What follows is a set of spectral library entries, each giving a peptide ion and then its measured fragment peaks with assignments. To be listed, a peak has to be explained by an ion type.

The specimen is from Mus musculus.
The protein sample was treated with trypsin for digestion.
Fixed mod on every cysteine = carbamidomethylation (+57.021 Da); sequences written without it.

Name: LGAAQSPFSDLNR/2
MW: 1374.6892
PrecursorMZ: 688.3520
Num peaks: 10
120.081 23 F immonium
143.118 21 a2
171.113 50 b2
175.119 22 y1
200.103 23 int GAA
242.150 72 b3
313.187 21 b4
848.424 100 y7
935.456 70 y8
1046.490 17 y9-NH3
Confidence: 99%

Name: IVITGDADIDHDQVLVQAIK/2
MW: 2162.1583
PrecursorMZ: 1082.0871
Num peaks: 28
129.102 16 y1-H2O
147.113 29 y1
185.165 54 a2
213.160 100 b2
215.138 13 int IT
260.197 20 y2
326.243 22 b3
331.233 29 y3
427.291 13 b4
459.292 40 y4
558.360 26 y5
671.447 23 y6
697.330 15 b13^2+
746.866 26 b14^2+
782.921 18 y14^2+
785.411 17 b8
868.944 22 y16^2+
919.466 46 y17^2+
976.010 43 y18^2+
1150.659 29 y10
1265.680 39 y11
1378.771 15 y12
1393.651 18 b13
1492.723 36 b14
1605.818 15 b15
1704.881 18 b16
1736.875 19 y16
1837.947 16 y17
Confidence: 99%